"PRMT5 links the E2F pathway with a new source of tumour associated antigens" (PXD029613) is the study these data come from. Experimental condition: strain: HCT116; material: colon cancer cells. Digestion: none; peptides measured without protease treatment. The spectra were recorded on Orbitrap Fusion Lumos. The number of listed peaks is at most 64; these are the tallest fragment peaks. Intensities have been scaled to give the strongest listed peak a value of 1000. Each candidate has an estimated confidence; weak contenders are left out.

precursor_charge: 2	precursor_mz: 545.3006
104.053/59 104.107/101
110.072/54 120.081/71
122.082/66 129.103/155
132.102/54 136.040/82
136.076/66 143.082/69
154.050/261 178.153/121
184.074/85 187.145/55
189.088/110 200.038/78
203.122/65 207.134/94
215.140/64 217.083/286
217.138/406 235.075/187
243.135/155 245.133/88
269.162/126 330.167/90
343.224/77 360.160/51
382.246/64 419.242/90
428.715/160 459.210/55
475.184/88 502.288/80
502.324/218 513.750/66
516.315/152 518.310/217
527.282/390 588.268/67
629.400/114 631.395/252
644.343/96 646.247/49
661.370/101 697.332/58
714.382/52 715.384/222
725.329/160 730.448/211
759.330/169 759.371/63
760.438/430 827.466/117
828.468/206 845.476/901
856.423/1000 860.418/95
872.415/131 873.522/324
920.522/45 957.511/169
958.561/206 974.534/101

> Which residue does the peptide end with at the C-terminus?
P, that is, proline.

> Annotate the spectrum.
ion	m/z
y6	760.44
y7	873.52
b2	217.08
y5	631.40
y4	518.31
b8-NH3	957.51
a2	189.09
b8	974.53
y3	419.24
b3	330.17
immonium F	120.08
b4	459.21

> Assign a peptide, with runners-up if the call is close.
SEIELVFRP - 0.98

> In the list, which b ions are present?
b2, b3, b4 and b8.